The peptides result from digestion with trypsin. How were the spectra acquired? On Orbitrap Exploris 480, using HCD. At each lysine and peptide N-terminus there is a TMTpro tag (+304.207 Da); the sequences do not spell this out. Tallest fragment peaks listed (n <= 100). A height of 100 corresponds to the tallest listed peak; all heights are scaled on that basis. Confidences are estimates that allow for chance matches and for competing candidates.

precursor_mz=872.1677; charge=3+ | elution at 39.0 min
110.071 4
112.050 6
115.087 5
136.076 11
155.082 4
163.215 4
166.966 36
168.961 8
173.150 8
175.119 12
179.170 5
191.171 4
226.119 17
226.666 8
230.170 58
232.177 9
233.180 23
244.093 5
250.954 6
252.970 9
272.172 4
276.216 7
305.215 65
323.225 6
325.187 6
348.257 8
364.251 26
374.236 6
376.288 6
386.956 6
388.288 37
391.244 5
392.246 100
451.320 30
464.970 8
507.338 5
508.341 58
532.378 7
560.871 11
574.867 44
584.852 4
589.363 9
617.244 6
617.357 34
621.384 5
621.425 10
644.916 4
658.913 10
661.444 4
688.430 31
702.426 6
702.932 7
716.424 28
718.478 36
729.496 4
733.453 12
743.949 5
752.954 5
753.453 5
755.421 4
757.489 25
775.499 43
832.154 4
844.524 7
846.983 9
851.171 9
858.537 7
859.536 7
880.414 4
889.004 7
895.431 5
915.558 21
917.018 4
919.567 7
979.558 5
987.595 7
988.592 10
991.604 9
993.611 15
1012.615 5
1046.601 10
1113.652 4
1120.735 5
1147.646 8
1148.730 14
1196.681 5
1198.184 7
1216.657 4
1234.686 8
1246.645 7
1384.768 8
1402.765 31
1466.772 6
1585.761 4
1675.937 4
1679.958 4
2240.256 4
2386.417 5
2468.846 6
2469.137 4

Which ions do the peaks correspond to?
y1 +K = 451.320, y2 +G = 508.341, y3 +L = 621.425, y4 +P = 718.478, y5 +G = 775.499, y7 +GM[Oxidation] = 979.558, y12 = 1466.772, b1 +S = 392.246, b3 +PQ = 617.357, b4 +V = 716.424, b5 +K = 1148.730, b5^2 = 574.867, b7^2 +PA = 658.913, b8^2 +S = 702.426, b9^2 +T = 752.954, b11^2 +MG = 846.983, y6-64 = 858.537, y7-64 = 915.558, y8-64 = 1046.601, y9-64 = 1147.646, y10-64 = 1234.686, y12-64 = 1402.765, b9-18^2 = 743.949, b11-17 = 1675.937, a1 = 364.251, a3 = 589.363, a4 = 688.430, a5 = 1120.735, int PQV = 325.187, int PQVK = 757.489, cleaved tag = 305.215, b8^2 13C = 702.932, b9^2 13C = 753.453, y6-64 13C = 859.536

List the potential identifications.
SPQVKPASTMGM[Oxidation]GPLGK - 0.99

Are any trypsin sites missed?
Missed sites: 0.

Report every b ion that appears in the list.
b1, b3, b4, b5, b7, b8, b9 and b11.

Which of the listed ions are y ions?
y1, y2, y3, y4, y5, y7 and y12.